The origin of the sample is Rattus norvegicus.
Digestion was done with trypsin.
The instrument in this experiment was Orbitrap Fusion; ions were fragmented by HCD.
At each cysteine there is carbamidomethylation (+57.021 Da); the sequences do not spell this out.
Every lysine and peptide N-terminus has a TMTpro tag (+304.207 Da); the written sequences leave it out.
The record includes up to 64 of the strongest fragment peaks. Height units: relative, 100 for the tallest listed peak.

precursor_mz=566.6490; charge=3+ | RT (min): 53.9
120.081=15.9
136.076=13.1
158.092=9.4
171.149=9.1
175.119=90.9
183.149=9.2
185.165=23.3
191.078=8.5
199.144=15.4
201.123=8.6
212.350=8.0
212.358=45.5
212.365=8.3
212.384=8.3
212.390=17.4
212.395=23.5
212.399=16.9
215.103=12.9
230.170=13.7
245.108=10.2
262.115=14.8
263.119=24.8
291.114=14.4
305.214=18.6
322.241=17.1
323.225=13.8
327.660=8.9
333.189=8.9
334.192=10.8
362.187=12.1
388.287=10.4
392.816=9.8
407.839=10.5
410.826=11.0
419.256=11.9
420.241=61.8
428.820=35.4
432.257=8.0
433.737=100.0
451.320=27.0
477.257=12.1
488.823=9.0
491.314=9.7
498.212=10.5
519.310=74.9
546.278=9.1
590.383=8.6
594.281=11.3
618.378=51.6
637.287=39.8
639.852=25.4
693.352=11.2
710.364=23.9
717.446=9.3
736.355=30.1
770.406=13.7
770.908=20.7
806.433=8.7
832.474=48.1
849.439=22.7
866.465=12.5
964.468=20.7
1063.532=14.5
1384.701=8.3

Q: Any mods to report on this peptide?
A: No, none to report.

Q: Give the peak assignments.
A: 433.737 [y6++], 175.119 [y1], 519.310 [b2], 420.241 [b1], 618.378 [b3], 832.474 [b5], 637.287 [y4-NH3], 736.355 [y5-NH3], 639.852 [y10++], 849.439 [y6-NH3], 964.468 [y7-NH3], 305.214 [intact tag], 199.144 [internal-VV], 1063.532 [y8-NH3], 136.076 [Imm-Y], 215.103 [internal-VD], 866.465 [y6], 477.257 [y3-NH3], 491.314 [a2], 158.092 [y1-NH3], 717.446 [b4], 171.149 [internal-VV-CO], 327.660 [y4++], 590.383 [a3]

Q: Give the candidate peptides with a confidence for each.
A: DVVVDLVCYRR, probability 99%

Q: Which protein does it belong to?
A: 2-oxoglutarate dehydrogenase-like, mitochondrial (Ogdhl, D3ZQD3), residues 487 to 497 (other genes whose proteins hold it: 2).

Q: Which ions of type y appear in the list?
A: y1, y4, y6 and y10.